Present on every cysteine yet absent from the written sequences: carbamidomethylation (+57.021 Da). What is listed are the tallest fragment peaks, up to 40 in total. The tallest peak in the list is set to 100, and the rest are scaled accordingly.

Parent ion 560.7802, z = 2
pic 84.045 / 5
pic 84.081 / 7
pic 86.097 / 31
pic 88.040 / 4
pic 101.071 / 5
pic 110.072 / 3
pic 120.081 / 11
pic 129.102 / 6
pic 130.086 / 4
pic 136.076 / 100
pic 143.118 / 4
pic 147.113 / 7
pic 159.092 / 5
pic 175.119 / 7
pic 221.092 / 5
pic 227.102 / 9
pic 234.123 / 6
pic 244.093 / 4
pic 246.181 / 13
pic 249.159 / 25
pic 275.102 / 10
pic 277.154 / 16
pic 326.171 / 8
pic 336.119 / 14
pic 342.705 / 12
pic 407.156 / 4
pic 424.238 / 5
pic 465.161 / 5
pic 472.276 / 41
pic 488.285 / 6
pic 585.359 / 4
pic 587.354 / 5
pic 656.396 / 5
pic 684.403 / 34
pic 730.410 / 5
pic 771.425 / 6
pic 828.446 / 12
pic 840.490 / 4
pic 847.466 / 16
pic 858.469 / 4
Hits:
  [+42.0106]-SYGDAIPEVK 0.99
Modifications: acetylation on the N-terminus
Calculated monoisotopic mass: 1119.5448 Da
Precursor mass error: +0.9 ppm
Bond coverage: 7 of 9
Species: Giardia intestinalis
Observed mass: 1119.546 Da
Stretches of unproven order: S1-Y2, P7-E8
Peaks accounted for: 84.045 is E-H2O immonium | 84.081 is K-NH3 immonium | 86.097 is L/I immonium | 88.040 is D immonium | 129.102 is y1-H2O | 130.086 is y1-NH3 | 136.076 is Y immonium | 147.113 is y1 | 221.092 is internal YG | 227.102 is internal PE | 244.093 is internal GDA | 246.181 is y2 | 275.102 is b2-H2O | 326.171 is internal PEV | 336.119 is internal YGD | 407.156 is internal YGDA | 465.161 is b4 | 472.276 is y4 | 585.359 is y5 | 656.396 is y6 | 771.425 is y7 | 828.446 is y8

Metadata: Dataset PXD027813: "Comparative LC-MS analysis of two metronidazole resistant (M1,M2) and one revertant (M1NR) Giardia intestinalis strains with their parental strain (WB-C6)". Material from Giardia lamblia ATCC 50803 was analysed. Experimental condition: material: trophozoite cells; medium: TYI-S-33; strain: WB-C6; genotype: parental, metronidazole sensitive. enzyme=trypsin. Data were collected with HCD fragmentation on Q Exactive Plus.